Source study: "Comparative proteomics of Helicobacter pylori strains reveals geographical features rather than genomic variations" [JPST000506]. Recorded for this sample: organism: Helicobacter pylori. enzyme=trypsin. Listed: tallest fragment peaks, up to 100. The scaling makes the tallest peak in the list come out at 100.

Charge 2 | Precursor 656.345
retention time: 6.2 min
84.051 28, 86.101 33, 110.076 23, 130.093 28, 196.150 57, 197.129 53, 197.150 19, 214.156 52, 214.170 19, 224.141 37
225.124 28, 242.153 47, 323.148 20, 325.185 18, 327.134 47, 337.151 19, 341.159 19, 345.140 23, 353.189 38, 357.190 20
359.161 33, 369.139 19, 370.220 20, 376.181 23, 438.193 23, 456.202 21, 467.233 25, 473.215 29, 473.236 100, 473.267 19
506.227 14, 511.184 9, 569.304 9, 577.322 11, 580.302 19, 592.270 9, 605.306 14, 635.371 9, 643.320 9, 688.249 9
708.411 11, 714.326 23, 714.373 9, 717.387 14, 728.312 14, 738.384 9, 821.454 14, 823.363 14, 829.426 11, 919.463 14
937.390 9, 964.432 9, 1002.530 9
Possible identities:
1. QIQLDAGIPNDK: 0.99
Modifications: none
Formula: C56H94N16O20
Calculated mass: 1310.6830 Da
Intensity explained: 45%
Fragment assignments: 376.181 is y3 +NDK, 473.236 is y4 +P, 643.320 is y6 +GI, 714.373 is y7 +A, 829.426 is y8 +D, 242.153 is b2 +QI, 370.220 is b3 +Q, 359.161 is y3-NH3, 456.202 is y4-NH3, 569.304 is y5-NH3, 224.141 is b2-H2O, 225.124 is b2-NH3, 353.189 is b3-NH3, 580.302 is b5-H2O, 821.454 is b8-H2O, 919.463 is b9-NH3, 214.156 is a2, 325.185 is internal IPN, 327.134 is internal PND